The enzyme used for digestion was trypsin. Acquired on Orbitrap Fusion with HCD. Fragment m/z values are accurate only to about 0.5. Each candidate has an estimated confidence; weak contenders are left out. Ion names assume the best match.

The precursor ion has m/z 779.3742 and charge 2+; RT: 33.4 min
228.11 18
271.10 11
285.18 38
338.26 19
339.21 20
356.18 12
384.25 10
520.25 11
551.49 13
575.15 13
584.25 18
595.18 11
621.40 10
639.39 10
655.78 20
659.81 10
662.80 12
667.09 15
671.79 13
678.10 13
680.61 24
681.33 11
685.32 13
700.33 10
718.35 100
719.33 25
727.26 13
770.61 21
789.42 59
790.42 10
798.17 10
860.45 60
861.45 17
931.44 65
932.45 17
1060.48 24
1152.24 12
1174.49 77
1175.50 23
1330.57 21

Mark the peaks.
y4+ = 520.25 | y5+ = 621.40 | y6+ = 718.35 | y7+ = 789.42 | y8+ = 860.45 | y9+ = 931.44 | y10+ = 1060.48 | y11+ = 1174.49 | y13+ = 1330.57 | b2+ = 228.11 | b3+ = 285.18 | b4+ = 384.25 | y6-H2O+ = 700.33 | b7-NH3+ = 681.33 | a4+ = 356.18 | precursor-H2O++ = 770.61 | y6+ 13C = 719.33 | y7+ 13C = 790.42 | y8+ 13C = 861.45 | y9+ 13C = 932.45 | y11+ 13C = 1175.50

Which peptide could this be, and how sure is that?
1. LNGVNEAAAPTDEEK | confident

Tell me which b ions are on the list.
b2, b3 and b4.

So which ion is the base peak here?
What appears at m/z 718.35 is y6+, namely the last 6 residues (PTDEEK), charge 1+.